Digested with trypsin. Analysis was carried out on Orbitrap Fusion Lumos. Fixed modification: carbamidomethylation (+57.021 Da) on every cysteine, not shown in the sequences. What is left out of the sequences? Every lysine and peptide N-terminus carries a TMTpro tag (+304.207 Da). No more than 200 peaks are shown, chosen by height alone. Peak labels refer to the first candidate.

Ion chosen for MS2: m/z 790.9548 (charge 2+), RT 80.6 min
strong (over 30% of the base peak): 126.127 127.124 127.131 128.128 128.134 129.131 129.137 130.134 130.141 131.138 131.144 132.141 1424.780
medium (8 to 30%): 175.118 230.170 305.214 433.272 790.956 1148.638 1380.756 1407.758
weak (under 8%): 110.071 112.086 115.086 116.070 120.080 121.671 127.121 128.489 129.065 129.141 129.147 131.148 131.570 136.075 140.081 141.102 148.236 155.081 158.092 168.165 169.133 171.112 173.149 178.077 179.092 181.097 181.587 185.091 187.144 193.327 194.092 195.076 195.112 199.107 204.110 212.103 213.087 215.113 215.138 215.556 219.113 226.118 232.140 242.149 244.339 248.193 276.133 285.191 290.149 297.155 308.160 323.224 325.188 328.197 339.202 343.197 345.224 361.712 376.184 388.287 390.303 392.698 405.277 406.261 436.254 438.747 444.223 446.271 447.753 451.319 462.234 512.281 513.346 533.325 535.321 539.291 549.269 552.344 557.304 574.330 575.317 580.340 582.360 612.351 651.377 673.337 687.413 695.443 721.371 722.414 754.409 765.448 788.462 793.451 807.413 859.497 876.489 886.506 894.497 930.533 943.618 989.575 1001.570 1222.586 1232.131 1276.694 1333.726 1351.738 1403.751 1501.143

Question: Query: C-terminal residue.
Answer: Arginine (R)

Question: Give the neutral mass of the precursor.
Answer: By the relation M = (m/z − 1.00728) × 2, M is 1579.895 Da.

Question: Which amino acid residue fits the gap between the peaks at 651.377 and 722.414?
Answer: The two peaks differ by 71.037; this matches alanine (A), residue mass 71.037.

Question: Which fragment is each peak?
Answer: y1+ +R at 175.118, y2+ +G at 232.140, y3+ +I at 345.224, y4+ +T at 446.271, y5+ +Q at 574.330, y6+ +I at 687.413, y7+ +T at 788.462, y8+ +A at 859.497, y9+ +A at 930.533, y10+ +A at 1001.570, y11+ +F at 1148.638, b1+ +Q at 433.272, b2+ +F at 580.340, b3+ +A at 651.377, b4+ +A at 722.414, b5+ +A at 793.451, b6+ +T at 894.497, y1-NH3+ at 158.092, y2-NH3+ at 215.113, y3-NH3+ at 328.197, y5-NH3+ at 557.304, b6-H2O+ at 876.489, b7-H2O+ at 989.575, a1+ at 405.277, a2+ at 552.344, precursor++ at 790.956, int(FAA) at 290.149, int(TIQ-H2O) at 325.188, int(TIQ) at 343.197, R-NH3 immonium at 112.086, F immonium at 120.080, tag ion at 305.214, reporter ion at 126.127, reporter ion at 127.121, reporter ion at 127.124, reporter ion at 127.131, reporter ion at 128.128, reporter ion at 128.134, reporter ion at 129.131, reporter ion at 129.137, reporter ion at 129.141, reporter ion at 130.134, reporter ion at 130.141, reporter ion at 131.138, reporter ion at 131.144, reporter ion at 131.148, reporter ion at 132.141

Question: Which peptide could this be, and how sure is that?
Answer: QFAAATIQTIGR
Est. probability: 99%
Not ruled out: none found

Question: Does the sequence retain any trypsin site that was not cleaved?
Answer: None were missed.

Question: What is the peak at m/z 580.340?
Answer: The peak at m/z 580.340 is b2+: the first 2 residues (QF), charge 1+.